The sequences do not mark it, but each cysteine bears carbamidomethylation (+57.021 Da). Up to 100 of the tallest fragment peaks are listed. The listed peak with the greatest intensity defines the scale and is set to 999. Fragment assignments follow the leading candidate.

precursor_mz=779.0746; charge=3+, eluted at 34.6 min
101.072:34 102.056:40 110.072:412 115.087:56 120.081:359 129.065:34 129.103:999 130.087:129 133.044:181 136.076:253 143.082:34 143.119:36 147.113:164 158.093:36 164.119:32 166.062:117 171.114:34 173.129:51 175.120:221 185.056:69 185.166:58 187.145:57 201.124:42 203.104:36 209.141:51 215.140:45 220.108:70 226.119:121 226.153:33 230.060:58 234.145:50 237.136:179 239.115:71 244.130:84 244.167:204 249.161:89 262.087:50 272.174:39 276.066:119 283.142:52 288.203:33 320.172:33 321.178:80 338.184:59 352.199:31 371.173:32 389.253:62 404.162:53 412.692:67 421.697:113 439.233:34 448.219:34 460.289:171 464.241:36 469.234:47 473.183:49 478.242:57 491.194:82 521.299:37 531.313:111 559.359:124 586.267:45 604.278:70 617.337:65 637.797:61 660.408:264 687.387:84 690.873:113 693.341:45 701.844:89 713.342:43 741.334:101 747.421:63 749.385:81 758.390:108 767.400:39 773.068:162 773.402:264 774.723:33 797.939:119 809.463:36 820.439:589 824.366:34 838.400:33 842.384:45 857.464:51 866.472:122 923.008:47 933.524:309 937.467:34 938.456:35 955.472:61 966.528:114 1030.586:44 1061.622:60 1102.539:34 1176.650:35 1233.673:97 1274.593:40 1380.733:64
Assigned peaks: y_1 +R (175.120), y_2 +L (288.203), y_3 +T (389.253), y_4 +A (460.289), y_5 +V (559.359), y_6 +T (660.408), y_7 +C (820.439), y_8 +L (933.524), y_9 +K (1061.622), y_9++ (531.313), y_10 +D (1176.650), y_11 +G (1233.673), y_11++ (617.337), y_12 +F (1380.733), y_12++ (690.873), y_13++ +L (747.421), y_14++ +T (797.939), y_15++ +H (866.472), y_16++ +L (923.008), y_17++ +S (966.528), y_18+++ +K (687.387), b_2 +CD (276.066), b_3 +K (404.162), b_4 +S (491.194), b_5 +L (604.278), b_6 +H (741.334), b_6++ (371.173), b_7 +T (842.384), b_7++ (421.697), b_8 +L (955.472), b_8++ (478.242), b_9 +F (1102.539), b_11 +GD (1274.593), b_11++ (637.797), b_12++ +K (701.844), b_13++ +L (758.390), b_14++ +C (838.400), b_16++ +TV (938.456), y_1-NH3 (158.093), y_15-H2O++ (857.464), b_4-H2O (473.183), b_5-H2O (586.267), b_7-H2O++ (412.692), b_8-H2O (937.467), b_8-H2O++ (469.234), b_13-H2O++ (749.385), a_1 (133.044), a_6 (713.342), precursor-H2O+++ (773.068), precursor-NH3+++ (773.402), internal-VA-CO (143.119), internal-VA (171.114), internal-SL-CO (173.129), internal-TL-CO (187.145), internal-SL (201.124), internal-TL (215.140), internal-HT (239.115), internal-DK (244.130), internal-CT (262.087), internal-SLH-H2O (320.172), internal-SLH (338.184), internal-LHT (352.199), internal-SLHT (439.233), internal-FGDK (448.219), imm(H) (110.072), imm(F) (120.081)
Proposed peptide: CDKSLHTLFGDKLCTVATLR [99%]
Modified residues: only the fixed ones
Molecular formula: C100H167N29O31S2
Calculated mass: 2334.1824 Da
Error: +8.4 ppm
Matched intensity: 66%
Observed mass: 2334.202 Da

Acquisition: The sample was sourced from Homo sapiens. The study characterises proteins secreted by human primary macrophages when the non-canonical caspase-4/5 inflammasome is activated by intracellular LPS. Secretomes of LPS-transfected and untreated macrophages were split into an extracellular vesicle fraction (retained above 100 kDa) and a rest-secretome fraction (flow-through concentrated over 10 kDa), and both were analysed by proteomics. Sample details: material: macrophage secretome; strain: primary macrophages; method: LC-MS/MS, Q Exactive. Frag. method: HCD.